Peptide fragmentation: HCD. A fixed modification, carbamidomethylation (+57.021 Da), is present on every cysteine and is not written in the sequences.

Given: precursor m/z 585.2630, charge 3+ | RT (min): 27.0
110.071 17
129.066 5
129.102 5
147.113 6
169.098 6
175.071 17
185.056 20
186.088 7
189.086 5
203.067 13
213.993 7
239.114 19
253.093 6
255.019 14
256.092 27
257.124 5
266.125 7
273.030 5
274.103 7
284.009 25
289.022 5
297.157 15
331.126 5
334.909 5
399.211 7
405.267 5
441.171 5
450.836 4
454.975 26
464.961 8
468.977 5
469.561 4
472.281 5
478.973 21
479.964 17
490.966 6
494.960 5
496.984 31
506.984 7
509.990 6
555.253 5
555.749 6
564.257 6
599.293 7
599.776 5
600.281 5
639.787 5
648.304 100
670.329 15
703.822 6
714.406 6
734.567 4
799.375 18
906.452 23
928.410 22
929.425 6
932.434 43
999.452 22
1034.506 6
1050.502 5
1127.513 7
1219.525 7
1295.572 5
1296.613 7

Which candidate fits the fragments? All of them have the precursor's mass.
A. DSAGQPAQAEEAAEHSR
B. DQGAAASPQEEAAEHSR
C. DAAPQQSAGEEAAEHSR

Best fit: A
A count of matched b and y ions gives 13 for A, 5 for B and 5 for C.

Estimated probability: 99%
Annotated peaks:
y12^2+	648.304
b3-18	256.092
y8	928.410
y9	999.452
b2-18	185.056
y7	799.375
a2	175.071
imm. H	110.071
int(QPA)	297.157
y6	670.329
b2	203.067
y3	399.211
y10	1127.513
int(GQ)	186.088
b3	274.103
y5	599.293
int(PA)	169.098
y10-17^2+	555.749
y13-17^2+	703.822
y10^2+	564.257
y11^2+ M+1	600.281
y12-17^2+	639.787
int(AG)	129.066
int(AGQ)	257.124
b5-18	441.171
y11^2+	599.776
y10-18^2+	555.253
b4	331.126